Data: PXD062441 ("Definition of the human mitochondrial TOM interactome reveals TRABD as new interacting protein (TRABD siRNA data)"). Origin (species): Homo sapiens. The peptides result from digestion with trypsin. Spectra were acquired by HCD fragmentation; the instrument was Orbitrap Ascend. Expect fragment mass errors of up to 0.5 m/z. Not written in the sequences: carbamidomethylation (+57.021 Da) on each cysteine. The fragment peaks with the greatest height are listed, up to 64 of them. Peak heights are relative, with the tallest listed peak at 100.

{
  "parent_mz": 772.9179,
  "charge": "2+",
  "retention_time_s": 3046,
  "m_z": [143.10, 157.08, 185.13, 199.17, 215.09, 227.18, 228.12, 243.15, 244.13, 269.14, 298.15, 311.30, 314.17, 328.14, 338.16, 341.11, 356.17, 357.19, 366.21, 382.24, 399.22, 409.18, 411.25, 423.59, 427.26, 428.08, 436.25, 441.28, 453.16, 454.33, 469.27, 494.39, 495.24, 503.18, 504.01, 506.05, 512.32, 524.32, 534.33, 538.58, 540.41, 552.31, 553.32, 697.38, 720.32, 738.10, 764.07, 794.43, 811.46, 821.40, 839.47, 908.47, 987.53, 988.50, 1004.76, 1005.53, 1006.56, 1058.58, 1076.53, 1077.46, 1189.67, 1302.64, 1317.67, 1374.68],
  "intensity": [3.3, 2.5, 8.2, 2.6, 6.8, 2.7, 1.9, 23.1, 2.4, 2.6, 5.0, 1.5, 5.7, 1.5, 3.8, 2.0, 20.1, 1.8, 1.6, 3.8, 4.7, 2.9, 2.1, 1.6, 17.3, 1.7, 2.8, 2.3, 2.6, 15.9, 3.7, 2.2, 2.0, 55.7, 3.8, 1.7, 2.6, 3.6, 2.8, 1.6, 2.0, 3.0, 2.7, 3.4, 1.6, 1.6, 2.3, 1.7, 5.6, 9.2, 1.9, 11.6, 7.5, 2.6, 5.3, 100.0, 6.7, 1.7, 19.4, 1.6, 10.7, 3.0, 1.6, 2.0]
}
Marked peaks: 185.13 y1, 215.09 a2, 243.15 b2, 338.16 b3-H2O, 356.17 b3, 436.25 y4-H2O, 441.28 a4, 454.33 y4, 469.27 b4, 503.18 y10^2+, 512.32 a5, 553.32 y5, 697.38 y7, 764.07 p-H2O^2+, 811.46 y8, 908.47 y9, 987.53 y10-H2O, 1005.53 y10, 1006.56 y10 M+1, 1058.58 y11-H2O, 1076.53 y11, 1077.46 y11 M+1, 1189.67 y12, 1302.64 y13
First choice: IEILAPPNGSVPGDR[Label:13C(6)15N(4)] (almost certain)
Formula: C61[13C]6H111N15[15N]4O22; Backbone bonds with an ion: 10 of 14; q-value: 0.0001; Protein: Aminoacyl tRNA synthase complex-interacting multifunctional protein 1 (AIMP1, Q12904); Location: 236-250; Observed mass: 1543.821 Da